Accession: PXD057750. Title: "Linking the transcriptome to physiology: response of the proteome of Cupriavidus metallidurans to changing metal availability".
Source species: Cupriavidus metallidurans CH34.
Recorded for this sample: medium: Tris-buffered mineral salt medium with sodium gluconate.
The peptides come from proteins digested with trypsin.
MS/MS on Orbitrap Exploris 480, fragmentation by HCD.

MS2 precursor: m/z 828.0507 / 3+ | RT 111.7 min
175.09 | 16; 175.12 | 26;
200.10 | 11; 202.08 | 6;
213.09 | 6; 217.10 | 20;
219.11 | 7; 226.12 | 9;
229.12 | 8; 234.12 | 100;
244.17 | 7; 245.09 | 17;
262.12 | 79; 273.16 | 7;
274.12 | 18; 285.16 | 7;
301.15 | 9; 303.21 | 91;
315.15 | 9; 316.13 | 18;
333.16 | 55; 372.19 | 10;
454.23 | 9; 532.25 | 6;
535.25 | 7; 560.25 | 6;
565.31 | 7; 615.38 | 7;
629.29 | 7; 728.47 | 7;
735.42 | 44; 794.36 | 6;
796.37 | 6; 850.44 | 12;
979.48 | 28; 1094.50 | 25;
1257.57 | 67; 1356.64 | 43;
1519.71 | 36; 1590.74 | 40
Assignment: NFAAGMSGGVAYVYDEDGLFDKR, very strong
Formula: C110H160N28O36S | Calculated monoisotopic mass: 2481.1271 Da | Matched intensity: 83% | Bond coverage: 13 of 22 | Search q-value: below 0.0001 | Protein's organism: Cupriavidus metallidurans | Precursor neutral mass: 2481.130 Da
Assigned peaks: 175.12 y1 | 200.10 int(AAG) | 202.08 int(SGG) | 219.11 int(FA) | 234.12 a2 | 245.09 b2-NH3 | 262.12 b2 | 285.16 int(GGVA) | 301.15 int(SGGV) | 303.21 y2 | 315.15 b3-H2O | 316.13 b3-NH3 | 333.16 b3 | 565.31 y4 | 629.29 y10++ | 735.42 y6 | 850.44 y7 | 979.48 y8 | 1094.50 y9 | 1257.57 y10 | 1356.64 y11 | 1519.71 y12 | 1590.74 y13